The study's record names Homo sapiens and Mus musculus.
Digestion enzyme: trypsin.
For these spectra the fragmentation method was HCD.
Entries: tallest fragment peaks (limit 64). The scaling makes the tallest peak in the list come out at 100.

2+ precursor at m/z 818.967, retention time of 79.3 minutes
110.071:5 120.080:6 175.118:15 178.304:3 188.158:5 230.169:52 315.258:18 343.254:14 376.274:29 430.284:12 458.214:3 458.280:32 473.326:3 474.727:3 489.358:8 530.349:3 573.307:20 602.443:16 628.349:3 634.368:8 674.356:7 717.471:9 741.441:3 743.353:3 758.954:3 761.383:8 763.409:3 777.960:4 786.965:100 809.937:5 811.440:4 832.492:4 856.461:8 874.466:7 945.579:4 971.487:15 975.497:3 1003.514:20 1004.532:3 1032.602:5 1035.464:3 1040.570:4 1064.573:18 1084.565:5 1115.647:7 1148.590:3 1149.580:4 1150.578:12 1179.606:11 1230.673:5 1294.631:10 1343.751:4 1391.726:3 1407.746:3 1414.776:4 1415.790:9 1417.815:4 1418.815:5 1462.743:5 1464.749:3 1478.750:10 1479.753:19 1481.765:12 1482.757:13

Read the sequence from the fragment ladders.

Precursor neutral mass is 1635.919 Da (m/z 818.967, charge state 2+).

y ladder as read from the C-terminus, with water plus a proton (19.018) as the base:
y1 376.274: +357.256 = K(+229.16)
y2 489.358: +113.084 = L/I
y3 602.443: +113.085 = L/I
y4 717.471: +115.028 = D
y5 832.492: +115.021 = D
y6 945.579: +113.087 = L/I
y7 1032.602: +87.023 = S
Mass difference, last y ion to MH+: 604.32 = a gap, left open

b series | from N-terminus | start H+ (1.007):
b1 343.254: +342.247 = L/I with the terminal +229.16
b2 458.280: +115.026 = D

The complement of y 1032.602 lies 147.05 from b 458.280: M(+15.99)

The matched peptide reads (+229.16)-IDM(+15.99)SLDDIIK(+229.16) and has a calculated mass of 1635.916 Da. Telling L from I takes more than these masses.

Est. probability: 0.99
Peaks accounted for: 230.169 -> whole tag | 315.258 -> a1 | 343.254 -> b1 | 376.274 -> y1 | 430.284 -> a2 | 458.280 -> b2 | 489.358 -> y2 | 602.443 -> y3 | 628.349 -> b4-CH4SO | 717.471 -> y4 | 786.965 -> precursor-CH4SO^2 | 832.492 -> y5 | 856.461 -> b6-CH4SO | 945.579 -> y6 | 971.487 -> b7-CH4SO | 1032.602 -> y7 | 1084.565 -> b8-CH4SO | 1115.647 -> y8-CH4SO | 1230.673 -> y9-CH4SO